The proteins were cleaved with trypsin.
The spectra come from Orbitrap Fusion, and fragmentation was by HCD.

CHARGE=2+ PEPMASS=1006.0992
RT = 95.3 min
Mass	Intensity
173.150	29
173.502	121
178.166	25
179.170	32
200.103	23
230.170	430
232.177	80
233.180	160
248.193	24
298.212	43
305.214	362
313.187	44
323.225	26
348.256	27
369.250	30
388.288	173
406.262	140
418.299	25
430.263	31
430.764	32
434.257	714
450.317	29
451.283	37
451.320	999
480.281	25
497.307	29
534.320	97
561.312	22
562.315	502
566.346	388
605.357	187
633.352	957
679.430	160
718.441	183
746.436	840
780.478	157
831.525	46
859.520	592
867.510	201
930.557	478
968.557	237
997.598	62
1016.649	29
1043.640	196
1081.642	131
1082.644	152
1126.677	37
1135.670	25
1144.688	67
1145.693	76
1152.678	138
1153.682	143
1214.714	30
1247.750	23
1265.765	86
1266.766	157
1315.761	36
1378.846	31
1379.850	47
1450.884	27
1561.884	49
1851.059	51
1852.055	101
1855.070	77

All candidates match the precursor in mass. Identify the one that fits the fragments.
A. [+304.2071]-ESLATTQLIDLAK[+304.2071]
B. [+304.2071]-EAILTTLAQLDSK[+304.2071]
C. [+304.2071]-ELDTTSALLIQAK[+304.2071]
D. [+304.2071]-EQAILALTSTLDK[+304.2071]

D, namely [+304.2071]-EQAILALTSTLDK[+304.2071]. Matching the b and y ions to the spectrum gives 2 for A, 2 for B, 2 for C and 18 for D.

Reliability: 0.99
Assignments:
m/z 451.320: y1
m/z 566.346: y2
m/z 679.430: y3
m/z 780.478: y4
m/z 867.510: y5
m/z 968.557: y6
m/z 1081.642: y7
m/z 1152.678: y8
m/z 1265.765: y9
m/z 1378.846: y10
m/z 434.257: b1
m/z 562.315: b2
m/z 633.352: b3
m/z 746.436: b4
m/z 859.520: b5
m/z 930.557: b6
m/z 1043.640: b7
m/z 1144.688: b8
m/z 1247.750: y9-H2O
m/z 1126.677: b8-H2O
m/z 406.262: a1
m/z 534.320: a2
m/z 605.357: a3
m/z 718.441: a4
m/z 831.525: a5
m/z 200.103: internal-QA
m/z 298.212: internal-AIL
m/z 313.187: internal-QAI
m/z 369.250: internal-AILA
m/z 305.214: intact tag
m/z 1082.644: y7 13C
m/z 1145.693: b8 13C
m/z 1153.682: y8 13C
m/z 1379.850: y10 13C